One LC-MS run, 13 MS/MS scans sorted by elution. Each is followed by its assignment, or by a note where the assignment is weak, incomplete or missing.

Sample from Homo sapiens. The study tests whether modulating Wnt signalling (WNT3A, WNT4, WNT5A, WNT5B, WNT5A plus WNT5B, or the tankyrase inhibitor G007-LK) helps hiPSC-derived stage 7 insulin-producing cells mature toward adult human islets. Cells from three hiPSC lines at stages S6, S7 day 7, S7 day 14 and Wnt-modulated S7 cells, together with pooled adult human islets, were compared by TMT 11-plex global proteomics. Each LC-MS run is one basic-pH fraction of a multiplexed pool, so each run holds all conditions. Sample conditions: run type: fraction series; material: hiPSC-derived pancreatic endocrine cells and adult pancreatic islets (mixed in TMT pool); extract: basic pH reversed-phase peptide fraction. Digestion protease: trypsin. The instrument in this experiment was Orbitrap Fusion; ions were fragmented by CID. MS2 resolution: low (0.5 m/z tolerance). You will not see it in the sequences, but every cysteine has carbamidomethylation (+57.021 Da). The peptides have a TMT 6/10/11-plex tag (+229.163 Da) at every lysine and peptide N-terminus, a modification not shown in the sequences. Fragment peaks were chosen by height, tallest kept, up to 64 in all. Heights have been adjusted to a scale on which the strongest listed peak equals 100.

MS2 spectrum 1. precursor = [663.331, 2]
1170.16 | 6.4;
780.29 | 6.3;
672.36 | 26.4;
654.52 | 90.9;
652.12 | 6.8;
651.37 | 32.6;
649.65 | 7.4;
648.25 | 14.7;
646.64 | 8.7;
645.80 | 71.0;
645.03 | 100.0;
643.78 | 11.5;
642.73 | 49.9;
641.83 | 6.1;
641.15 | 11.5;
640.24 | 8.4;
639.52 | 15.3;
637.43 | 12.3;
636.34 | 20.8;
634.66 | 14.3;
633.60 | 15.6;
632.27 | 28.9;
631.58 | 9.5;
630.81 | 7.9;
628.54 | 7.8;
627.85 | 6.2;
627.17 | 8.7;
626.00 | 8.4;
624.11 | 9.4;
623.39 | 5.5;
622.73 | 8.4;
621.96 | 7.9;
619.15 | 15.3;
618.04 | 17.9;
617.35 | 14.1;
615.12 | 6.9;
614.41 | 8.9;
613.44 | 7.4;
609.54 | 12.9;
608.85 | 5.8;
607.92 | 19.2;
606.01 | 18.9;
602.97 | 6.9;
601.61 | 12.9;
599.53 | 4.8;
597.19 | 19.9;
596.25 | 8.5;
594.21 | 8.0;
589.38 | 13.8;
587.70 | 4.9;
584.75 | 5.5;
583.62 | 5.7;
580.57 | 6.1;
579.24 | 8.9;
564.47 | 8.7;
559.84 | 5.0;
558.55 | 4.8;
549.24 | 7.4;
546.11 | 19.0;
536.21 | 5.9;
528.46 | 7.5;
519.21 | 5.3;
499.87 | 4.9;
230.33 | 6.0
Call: not identified

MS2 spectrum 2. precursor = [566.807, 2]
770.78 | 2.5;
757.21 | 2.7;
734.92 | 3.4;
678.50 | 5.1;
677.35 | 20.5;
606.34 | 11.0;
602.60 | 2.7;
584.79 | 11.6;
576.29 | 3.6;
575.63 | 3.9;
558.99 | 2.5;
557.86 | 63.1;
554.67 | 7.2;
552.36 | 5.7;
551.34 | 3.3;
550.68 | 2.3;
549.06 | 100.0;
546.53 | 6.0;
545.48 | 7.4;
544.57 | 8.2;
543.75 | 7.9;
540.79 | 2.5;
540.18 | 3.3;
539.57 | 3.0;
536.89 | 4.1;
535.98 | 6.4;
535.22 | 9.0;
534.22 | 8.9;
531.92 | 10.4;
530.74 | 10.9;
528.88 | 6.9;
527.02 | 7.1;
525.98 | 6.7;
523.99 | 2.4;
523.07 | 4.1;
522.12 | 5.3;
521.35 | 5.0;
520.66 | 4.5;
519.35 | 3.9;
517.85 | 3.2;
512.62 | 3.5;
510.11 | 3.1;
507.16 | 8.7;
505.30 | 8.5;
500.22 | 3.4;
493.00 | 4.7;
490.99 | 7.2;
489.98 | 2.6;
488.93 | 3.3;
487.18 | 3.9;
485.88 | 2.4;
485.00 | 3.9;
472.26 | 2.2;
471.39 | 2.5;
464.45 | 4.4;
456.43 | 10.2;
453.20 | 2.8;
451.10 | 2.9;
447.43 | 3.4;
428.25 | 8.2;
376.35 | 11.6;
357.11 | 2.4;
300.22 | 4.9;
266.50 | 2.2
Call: no peptide assigned

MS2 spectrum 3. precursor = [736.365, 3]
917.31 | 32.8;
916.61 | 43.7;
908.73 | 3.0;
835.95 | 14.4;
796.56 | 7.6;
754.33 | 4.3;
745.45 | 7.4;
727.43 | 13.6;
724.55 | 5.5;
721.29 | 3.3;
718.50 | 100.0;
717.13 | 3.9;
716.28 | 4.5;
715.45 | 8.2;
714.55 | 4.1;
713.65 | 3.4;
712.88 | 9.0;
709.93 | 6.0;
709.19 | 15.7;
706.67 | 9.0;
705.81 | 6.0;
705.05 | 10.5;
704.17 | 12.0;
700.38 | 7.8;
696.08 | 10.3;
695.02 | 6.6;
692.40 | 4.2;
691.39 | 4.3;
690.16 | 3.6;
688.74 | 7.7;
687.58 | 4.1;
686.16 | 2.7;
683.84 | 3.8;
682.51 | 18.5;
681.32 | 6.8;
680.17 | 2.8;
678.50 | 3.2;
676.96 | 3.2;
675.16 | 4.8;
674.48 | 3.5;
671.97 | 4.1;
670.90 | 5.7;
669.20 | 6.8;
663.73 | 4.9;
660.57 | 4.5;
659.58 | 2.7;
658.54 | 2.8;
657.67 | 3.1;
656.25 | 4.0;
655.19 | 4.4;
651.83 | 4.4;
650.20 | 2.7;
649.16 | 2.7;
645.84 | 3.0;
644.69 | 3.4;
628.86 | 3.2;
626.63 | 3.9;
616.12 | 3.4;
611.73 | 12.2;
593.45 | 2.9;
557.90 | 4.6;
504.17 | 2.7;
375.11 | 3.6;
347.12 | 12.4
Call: not identified

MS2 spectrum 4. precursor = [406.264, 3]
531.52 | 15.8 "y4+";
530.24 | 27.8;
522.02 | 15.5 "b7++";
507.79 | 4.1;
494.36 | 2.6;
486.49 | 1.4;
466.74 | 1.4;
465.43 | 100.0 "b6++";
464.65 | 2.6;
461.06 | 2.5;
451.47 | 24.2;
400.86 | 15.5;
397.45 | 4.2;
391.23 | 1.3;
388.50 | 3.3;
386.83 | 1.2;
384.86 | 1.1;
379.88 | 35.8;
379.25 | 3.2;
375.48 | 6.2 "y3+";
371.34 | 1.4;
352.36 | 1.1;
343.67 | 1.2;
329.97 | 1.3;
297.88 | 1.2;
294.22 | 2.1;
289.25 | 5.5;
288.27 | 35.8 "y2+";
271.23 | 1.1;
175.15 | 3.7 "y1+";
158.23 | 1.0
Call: MLIVRSLR
Estimated confidence: unlikely

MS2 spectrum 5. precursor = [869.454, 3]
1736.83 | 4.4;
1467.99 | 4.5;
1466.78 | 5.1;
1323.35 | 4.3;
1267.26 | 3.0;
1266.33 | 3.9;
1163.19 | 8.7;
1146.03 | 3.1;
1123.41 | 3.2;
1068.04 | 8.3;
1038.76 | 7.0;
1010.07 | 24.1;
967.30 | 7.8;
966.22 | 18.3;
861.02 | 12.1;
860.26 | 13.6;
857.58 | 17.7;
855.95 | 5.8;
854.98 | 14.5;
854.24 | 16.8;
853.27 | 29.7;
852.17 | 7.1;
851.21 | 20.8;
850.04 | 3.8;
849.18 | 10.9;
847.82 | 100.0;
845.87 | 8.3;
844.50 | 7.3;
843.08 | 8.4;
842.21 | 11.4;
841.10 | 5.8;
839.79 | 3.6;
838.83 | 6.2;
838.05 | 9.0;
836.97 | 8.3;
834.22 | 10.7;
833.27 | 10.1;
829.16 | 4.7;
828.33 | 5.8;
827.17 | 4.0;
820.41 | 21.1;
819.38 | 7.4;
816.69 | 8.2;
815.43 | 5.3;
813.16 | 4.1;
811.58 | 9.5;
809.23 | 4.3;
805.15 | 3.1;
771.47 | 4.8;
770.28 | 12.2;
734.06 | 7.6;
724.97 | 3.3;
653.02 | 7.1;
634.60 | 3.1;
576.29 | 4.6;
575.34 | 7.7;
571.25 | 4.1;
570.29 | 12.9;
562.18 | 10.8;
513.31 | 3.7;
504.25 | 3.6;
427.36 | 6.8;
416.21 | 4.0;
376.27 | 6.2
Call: unknown

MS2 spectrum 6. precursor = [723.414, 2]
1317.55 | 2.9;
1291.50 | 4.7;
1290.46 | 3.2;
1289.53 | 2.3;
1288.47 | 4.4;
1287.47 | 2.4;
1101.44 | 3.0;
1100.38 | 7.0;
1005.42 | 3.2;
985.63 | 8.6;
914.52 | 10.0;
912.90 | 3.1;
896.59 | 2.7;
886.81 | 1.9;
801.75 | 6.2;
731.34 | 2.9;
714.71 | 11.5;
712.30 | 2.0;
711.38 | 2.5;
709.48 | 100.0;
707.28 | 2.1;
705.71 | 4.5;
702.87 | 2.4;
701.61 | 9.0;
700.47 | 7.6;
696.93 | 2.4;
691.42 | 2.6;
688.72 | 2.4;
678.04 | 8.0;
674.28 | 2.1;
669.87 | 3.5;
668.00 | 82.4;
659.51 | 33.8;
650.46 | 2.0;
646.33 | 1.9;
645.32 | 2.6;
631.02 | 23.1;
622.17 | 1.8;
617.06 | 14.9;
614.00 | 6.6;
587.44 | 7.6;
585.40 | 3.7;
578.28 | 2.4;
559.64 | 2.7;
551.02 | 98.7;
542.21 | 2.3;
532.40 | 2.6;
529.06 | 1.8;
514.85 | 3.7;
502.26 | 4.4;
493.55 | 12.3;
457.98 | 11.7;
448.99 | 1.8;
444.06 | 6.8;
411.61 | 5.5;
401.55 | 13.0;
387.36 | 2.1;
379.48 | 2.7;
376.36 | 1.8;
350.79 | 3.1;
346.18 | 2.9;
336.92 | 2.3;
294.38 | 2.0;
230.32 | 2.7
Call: unidentified

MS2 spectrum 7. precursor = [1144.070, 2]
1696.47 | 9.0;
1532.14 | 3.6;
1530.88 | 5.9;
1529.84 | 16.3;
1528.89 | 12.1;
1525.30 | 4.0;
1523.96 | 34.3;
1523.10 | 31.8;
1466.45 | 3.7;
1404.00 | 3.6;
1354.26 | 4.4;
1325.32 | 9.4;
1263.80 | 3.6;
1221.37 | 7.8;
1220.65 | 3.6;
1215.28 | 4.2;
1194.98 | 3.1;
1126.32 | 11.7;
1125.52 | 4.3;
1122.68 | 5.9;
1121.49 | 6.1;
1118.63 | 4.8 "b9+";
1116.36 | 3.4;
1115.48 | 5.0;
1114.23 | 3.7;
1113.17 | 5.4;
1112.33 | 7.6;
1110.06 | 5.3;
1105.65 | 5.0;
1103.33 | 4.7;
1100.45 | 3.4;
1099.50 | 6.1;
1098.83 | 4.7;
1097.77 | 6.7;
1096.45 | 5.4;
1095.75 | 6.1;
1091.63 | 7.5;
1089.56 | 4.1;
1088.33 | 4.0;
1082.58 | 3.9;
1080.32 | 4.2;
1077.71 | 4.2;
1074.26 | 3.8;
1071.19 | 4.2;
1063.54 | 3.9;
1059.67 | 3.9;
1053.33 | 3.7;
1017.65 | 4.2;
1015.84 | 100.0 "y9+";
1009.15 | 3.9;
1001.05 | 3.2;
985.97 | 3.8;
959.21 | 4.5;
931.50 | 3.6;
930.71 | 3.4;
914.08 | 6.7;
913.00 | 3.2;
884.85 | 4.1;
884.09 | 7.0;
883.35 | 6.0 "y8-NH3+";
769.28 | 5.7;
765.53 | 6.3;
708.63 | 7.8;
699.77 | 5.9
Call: HPGLGELGQGPDSYGSPSFR
Estimated confidence: unlikely

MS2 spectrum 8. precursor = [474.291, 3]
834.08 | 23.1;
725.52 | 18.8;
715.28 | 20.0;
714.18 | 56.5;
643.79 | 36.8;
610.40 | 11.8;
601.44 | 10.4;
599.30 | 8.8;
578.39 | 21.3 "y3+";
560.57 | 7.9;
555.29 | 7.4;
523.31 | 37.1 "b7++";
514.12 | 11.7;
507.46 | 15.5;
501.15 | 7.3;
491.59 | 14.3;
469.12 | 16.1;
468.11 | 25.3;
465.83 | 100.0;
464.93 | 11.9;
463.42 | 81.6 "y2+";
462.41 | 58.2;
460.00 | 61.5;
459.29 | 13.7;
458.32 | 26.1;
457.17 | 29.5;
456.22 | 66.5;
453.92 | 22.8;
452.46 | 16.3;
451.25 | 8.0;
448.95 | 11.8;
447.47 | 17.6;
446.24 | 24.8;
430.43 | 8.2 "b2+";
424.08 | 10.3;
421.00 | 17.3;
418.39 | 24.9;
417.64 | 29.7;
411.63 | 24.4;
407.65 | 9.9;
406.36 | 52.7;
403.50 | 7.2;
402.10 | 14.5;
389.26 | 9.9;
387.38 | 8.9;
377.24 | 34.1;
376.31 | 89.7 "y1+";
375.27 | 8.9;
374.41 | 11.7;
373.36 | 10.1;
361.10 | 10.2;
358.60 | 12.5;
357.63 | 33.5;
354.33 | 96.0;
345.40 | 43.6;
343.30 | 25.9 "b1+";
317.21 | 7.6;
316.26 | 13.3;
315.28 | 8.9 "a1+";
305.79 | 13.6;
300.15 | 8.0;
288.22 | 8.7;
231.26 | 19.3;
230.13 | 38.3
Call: LSRTRDSK
Estimated confidence: unlikely

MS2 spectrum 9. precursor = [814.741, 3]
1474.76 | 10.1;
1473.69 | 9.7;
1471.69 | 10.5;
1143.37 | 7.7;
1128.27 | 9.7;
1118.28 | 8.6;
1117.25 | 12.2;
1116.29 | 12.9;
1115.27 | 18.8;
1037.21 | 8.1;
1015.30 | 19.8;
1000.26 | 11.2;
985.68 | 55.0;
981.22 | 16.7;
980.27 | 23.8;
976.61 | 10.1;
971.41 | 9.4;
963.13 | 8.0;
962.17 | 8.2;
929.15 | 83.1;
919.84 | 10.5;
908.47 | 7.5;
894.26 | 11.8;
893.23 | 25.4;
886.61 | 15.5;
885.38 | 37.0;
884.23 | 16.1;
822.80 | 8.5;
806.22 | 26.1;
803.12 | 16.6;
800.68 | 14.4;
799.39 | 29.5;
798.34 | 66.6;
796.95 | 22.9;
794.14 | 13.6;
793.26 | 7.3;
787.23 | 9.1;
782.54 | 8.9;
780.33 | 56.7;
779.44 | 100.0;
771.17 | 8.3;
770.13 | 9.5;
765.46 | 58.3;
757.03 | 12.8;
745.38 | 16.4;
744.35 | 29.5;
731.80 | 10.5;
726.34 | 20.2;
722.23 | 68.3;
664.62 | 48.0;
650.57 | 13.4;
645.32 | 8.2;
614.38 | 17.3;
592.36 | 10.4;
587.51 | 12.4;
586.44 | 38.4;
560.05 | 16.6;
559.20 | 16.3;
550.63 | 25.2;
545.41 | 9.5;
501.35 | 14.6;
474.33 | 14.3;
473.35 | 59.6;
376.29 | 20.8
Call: unknown

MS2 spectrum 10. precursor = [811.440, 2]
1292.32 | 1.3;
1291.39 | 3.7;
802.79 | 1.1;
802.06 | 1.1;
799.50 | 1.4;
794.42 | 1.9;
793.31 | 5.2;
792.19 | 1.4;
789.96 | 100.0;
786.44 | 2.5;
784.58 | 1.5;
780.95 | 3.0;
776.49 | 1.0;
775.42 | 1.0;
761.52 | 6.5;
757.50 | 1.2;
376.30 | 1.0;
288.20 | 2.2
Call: not identified

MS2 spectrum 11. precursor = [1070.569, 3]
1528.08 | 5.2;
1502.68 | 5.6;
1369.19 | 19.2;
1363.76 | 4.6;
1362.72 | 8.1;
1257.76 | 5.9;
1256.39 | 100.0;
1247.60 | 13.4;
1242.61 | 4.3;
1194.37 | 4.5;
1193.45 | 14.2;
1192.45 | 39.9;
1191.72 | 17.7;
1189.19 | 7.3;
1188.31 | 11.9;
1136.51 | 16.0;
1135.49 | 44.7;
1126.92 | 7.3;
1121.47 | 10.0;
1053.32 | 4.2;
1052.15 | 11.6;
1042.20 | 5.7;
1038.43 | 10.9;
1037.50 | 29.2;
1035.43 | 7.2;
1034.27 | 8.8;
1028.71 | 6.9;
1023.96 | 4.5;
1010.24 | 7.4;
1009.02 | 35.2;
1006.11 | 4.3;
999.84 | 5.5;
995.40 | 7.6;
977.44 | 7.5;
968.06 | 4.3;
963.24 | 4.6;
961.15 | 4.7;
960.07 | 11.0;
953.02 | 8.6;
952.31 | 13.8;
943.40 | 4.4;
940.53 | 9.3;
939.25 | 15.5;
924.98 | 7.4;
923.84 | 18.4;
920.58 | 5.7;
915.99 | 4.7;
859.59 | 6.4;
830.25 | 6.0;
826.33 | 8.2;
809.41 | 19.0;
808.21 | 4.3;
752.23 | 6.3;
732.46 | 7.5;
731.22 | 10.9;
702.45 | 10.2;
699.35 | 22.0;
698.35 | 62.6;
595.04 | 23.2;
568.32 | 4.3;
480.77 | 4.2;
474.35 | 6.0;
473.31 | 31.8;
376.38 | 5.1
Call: unidentified

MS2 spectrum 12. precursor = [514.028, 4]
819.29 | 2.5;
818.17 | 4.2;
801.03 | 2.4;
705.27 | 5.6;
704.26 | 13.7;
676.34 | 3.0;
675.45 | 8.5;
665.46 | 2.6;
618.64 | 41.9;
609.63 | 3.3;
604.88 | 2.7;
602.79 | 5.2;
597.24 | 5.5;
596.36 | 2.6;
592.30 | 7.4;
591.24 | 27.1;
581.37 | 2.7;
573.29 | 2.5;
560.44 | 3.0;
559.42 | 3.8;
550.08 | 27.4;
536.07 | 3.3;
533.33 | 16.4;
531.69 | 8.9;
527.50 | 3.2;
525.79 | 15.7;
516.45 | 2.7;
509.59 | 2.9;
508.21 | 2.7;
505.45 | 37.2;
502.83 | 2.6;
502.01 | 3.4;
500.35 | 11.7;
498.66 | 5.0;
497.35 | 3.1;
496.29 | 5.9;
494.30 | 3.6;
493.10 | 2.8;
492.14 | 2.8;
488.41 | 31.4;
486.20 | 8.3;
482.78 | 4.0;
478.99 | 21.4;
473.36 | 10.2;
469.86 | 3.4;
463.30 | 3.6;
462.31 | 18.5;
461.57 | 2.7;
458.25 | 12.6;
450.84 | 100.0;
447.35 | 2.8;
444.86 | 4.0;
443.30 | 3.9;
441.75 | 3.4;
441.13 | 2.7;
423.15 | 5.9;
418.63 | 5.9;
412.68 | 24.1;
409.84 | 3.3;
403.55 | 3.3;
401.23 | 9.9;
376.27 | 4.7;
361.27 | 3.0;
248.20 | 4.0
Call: no confident match

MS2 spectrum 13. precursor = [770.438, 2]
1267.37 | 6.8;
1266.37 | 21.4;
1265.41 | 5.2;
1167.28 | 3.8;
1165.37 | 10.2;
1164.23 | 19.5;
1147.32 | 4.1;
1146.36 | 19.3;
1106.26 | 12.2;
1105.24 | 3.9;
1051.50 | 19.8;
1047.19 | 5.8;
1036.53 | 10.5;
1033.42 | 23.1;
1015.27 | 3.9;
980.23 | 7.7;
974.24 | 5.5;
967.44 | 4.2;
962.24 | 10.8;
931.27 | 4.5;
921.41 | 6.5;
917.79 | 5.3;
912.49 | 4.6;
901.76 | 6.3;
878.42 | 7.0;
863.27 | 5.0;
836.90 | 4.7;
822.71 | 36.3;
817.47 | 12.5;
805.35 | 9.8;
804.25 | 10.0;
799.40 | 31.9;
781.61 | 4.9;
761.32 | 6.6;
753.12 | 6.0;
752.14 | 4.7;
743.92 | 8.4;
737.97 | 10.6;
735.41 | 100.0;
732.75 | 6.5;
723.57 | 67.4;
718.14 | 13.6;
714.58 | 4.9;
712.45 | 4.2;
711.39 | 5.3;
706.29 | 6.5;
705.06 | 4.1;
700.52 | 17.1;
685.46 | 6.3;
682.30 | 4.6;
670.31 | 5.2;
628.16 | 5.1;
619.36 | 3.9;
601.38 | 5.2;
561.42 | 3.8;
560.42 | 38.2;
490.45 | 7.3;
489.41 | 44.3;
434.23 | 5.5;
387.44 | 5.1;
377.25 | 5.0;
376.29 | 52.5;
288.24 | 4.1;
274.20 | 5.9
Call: unassigned